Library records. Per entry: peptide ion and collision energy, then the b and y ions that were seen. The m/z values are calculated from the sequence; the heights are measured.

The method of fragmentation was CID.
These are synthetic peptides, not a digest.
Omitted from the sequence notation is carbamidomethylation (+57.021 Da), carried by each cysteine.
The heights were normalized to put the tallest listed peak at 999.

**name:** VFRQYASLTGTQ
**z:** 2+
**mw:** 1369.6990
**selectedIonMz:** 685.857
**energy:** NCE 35
 Peak m/z    I(rel) Annotation
  248.124        60        y2
  305.146       120        y3
  383.206        60      b6++
  403.245        50        b3
  406.193       290        y4
  426.722        30      b7++
  483.264        60      b8++
  519.277       160        y5
  531.304       130        b4
  533.788        90      b9++
  562.788        80     y10++
  606.309       380        y6
  612.822       300     b11++
  636.323       130     y11++
  677.346       999        y7
  694.367       130        b5
  765.404       450        b6
  840.410       130        y8
  852.436       240        b7
  965.520       789        b8
  968.468        60        y9
 1066.568       639        b9
 1123.589       180       b10
 1124.569       120       y10
 1224.637       390       b11
$$$$

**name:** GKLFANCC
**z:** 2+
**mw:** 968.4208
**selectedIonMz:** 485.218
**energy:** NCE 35
 Peak m/z    I(rel) Annotation
  179.048       250        y1
  186.124       210        b2
  223.642        20      b4++
  299.208       160        b3
  339.079       759        y2
  396.197        60      b7++
  446.276       999        b4
  453.122       889        y3
  456.707        70      y7++
  517.313       869        b5
  524.159       859        y4
  631.356       220        b6
  671.228       450        y5
  784.312       330        y6
  791.387       360        b7
$$$$

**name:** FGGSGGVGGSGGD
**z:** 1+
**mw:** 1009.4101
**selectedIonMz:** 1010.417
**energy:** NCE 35
 Peak m/z    I(rel) Annotation
  392.141        30        y5
  406.172        30        b5
  449.163       160        y6
  463.194        30        b6
  548.231       190        y7
  562.262       220        b7
  605.253       250        y8
  619.283        70        b8
  662.274       619        y9
  676.305        60        b9
  749.306       220       y10
  763.337       220       b10
  806.328       999       y11
  820.358       150       b11
  863.349       190       y12
  877.380       150       b12
$$$$

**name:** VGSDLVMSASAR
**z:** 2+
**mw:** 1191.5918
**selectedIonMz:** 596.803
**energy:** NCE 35
 Peak m/z    I(rel) Annotation
  175.119       107        y1
  246.156       183        y2
  311.652        32      y6++
  333.188       795        y3
  359.156        21        b4
  361.187        21      y7++
  404.225       354        y4
  417.729        32      y8++
  472.240        75        b5
  475.242        43      y9++
  491.257       999        y5
  518.758       118     y10++
  547.269       140     y11++
  571.309        75        b6
  622.298        21        y6
  702.349       376        b7
  721.366        21        y7
  789.381       150        b8
  834.450        21        y8
  860.418       473        b9
  947.450       140       b10
  949.477        11        y9
 1018.487       172       b11
 1036.509        11       y10
$$$$

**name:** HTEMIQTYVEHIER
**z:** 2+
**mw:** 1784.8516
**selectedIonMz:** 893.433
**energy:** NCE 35
 Peak m/z    I(rel) Annotation
  304.162        95        y2
  368.156        95        b3
  417.246       190        y3
  499.197       238        b4
  554.305       714        y4
  587.796        95      y9++
  612.281       285        b5
  616.784        95     b10++
  644.338       143     y10++
  683.347       476        y5
  685.314        95     b11++
  709.858       190     y11++
  740.340       380        b6
  741.856       143     b12++
  774.380       190     y12++
  782.416       523        y6
  806.377       190     b13++
  824.904       619     y13++
  841.387       476        b7
  945.479       619        y7
 1004.451       190        b8
 1046.526       856        y8
 1103.519       333        b9
 1174.585       999        y9
 1232.562       333       b10
 1287.669       571       y10
 1369.620        95       b11
 1418.710       333       y11
 1482.705       143       b12
 1547.752       619       y12
 1611.747       190       b13
 1648.800        48       y13
$$$$

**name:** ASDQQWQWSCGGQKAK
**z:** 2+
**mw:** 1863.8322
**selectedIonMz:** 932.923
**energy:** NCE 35
 Peak m/z    I(rel) Annotation
  346.245        41        y3
  402.162        61        b4
  474.303        20        y4
  511.248        41      y9++
  530.221       143        b5
  531.325       122        y5
  575.277        20     y10++
  588.346       204        y6
  668.317        82     y11++
  716.300       204        b6
  732.346       122     y12++
  748.377       306        y7
  796.375       775     y13++
  824.352        41     b14++
  835.409       877        y8
  844.358       224        b7
  853.889       285     y14++
  859.871       693     b15++
  897.405       245     y15++
 1021.488       999        y9
 1030.438       224        b8
 1117.470        61        b9
 1149.547       510       y10
 1277.500        41       b10
 1334.522        20       b11
 1335.626       652       y11
 1463.685        61       y12
 1519.602        41       b13
 1647.697        20       b14
 1718.734        61       b15
$$$$

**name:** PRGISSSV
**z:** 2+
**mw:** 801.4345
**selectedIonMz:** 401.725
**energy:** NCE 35
 Peak m/z    I(rel) Annotation
  118.086       135        y1
  205.118       554        y2
  254.161       108        b2
  256.153        81      b5++
  292.150       122        y3
  299.669        27      b6++
  311.183       162        b3
  343.185       864      b7++
  379.182       230        y4
  424.267       567        b4
  511.299       364        b5
  549.288        54        y6
  598.331       661        b6
  685.363       999        b7
  705.389        27        y7
$$$$

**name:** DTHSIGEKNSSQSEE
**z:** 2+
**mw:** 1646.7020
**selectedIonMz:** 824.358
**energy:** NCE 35
 Peak m/z    I(rel) Annotation
  277.103        10        y2
  354.141       120        b3
  364.135        80        y3
  441.173       210        b4
  492.194        50        y4
  519.223        40      y9++
  535.249        10     b10++
  547.733        30     y10++
  554.257       210        b5
  578.765        30     b11++
  579.226        70        y5
  604.276        30     y11++
  611.278       130        b6
  642.794       240     b12++
  647.792        50     y12++
  666.258        50        y6
  686.310       110     b13++
  716.321       759     y13++
  740.321       310        b7
  750.832       929     b14++
  766.845       999     y14++
  780.301       150        y7
  868.416       110        b8
  908.396       260        y8
  982.459       110        b9
 1037.438        90        y9
 1069.491       150       b10
 1094.460       969       y10
 1156.523       100       b11
 1207.544       300       y11
 1284.582       230       b12
 1294.576       370       y12
 1371.614        40       b13
$$$$

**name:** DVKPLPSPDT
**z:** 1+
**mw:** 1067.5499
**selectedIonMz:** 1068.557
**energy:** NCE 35
 Peak m/z    I(rel) Annotation
  332.145       120        y3
  419.177        20        y4
  440.250        10        b4
  516.230       460        y5
  553.334       310        b5
  629.314        40        y6
  650.387        20        b6
  726.367       829        y7
  737.419       140        b7
  834.472        70        b8
  854.462       270        y8
  949.499       529        b9
  953.530       999        y9
$$$$

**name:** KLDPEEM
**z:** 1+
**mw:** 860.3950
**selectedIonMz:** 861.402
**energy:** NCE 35
 Peak m/z    I(rel) Annotation
  279.101        20        y2
  357.213       300        b3
  408.144        10        y3
  505.196       999        y4
  583.309       140        b5
  620.223       200        y5
  712.351       430        b6
  733.307        70        y6
$$$$

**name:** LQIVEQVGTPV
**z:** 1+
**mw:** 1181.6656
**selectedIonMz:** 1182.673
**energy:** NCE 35
 Peak m/z    I(rel) Annotation
  600.335        20        y6
  711.404        50        b6
  729.378        10        y7
  810.472       180        b7
  867.493        30        b8
  968.541       999        b9
 1065.594        30       b10
$$$$